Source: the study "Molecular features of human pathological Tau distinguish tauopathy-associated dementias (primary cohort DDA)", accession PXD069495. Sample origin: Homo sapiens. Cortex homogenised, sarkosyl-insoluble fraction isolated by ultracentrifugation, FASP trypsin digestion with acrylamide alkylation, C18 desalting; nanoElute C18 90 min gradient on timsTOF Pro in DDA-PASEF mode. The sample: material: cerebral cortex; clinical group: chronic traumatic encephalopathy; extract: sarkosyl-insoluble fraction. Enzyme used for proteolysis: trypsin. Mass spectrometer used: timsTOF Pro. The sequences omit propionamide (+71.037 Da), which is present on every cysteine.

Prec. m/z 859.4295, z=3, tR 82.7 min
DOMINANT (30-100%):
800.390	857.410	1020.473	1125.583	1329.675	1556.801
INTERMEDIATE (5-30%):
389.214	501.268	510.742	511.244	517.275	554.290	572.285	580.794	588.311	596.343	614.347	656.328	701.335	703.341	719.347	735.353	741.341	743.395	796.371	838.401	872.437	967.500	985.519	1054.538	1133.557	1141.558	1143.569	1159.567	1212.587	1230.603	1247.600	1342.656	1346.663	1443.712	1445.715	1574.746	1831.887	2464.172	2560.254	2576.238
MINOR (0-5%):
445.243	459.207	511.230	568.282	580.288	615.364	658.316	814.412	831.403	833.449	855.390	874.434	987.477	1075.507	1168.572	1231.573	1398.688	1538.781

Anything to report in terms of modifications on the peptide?
No.

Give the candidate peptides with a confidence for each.
* ITAQSIEELCAVNLYGPDAQVDR, 99%

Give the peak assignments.
857.410 y_8+ | 1020.473 y_9+ | 1556.801 b_14+ | 800.390 y_7+ | 1329.675 b_12+ | 1230.603 b_11+ | 1247.600 y_11+ | 1133.557 y_10+ | 588.311 y_5+ | 985.519 b_9+ | 872.437 b_8+ | 743.395 b_7+ | 1443.712 b_13+ | 614.347 b_6+ | 501.268 b_5+ | 511.244 y_9++ M+1 | 517.275 y_4+ | 1159.567 b_10+ | 967.500 b_9-H2O+ | 510.742 y_9++ | 389.214 y_3+ | 1574.746 y_14-NH3+ | 796.371 y_14++ | 1141.558 b_10-H2O+ | 596.343 b_6-H2O+ | 1212.587 b_11-H2O+ | 1346.663 y_12+ | 703.341 y_6+ | 459.207 int. SIEE | 1538.781 b_14-H2O+